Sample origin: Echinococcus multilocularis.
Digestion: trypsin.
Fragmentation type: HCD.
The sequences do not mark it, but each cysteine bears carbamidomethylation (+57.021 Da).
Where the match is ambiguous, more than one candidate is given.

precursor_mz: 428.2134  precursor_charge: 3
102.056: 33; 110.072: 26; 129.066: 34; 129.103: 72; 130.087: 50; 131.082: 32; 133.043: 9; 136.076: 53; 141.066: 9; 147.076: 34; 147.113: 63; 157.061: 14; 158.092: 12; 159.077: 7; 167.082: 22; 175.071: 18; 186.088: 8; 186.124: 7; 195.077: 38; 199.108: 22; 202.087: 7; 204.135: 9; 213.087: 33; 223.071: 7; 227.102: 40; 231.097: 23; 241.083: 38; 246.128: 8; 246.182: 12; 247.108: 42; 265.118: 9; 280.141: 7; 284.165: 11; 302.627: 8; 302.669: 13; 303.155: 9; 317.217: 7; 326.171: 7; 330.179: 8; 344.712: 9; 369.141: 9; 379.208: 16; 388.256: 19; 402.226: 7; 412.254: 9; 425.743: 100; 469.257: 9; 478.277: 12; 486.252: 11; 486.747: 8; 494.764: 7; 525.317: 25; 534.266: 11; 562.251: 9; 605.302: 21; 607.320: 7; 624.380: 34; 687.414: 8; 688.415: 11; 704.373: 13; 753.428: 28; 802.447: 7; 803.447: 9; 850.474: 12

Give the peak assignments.
425.743	y8^2+
129.103	y1-H2O
147.113	y1
130.087	y1-NH3
241.083	b2-H2O
624.380	y6
102.056	a1
753.428	y7
110.072	H immonium
525.317	y5
231.097	a2
605.302	PEVHAA internal
388.256	y4
379.208	VHAA internal
850.474	y8
246.182	y2
534.266	PEVHA internal
469.257	y9^2+
317.217	y3
280.141	HAA internal
326.171	PEV internal

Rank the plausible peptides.
EESSPEVHAAVK, probability 99%

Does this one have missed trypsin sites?
No missed sites.

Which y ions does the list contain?
y1, y2, y3, y4, y5, y6, y7, y8 and y9.

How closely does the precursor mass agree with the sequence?
-1.3 ppm, based on a calculated m/z of 428.2140.

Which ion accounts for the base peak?
The ion y8^2+ accounts for m/z 425.743: the last 8 residues (PEVHAAVK), charge 2+.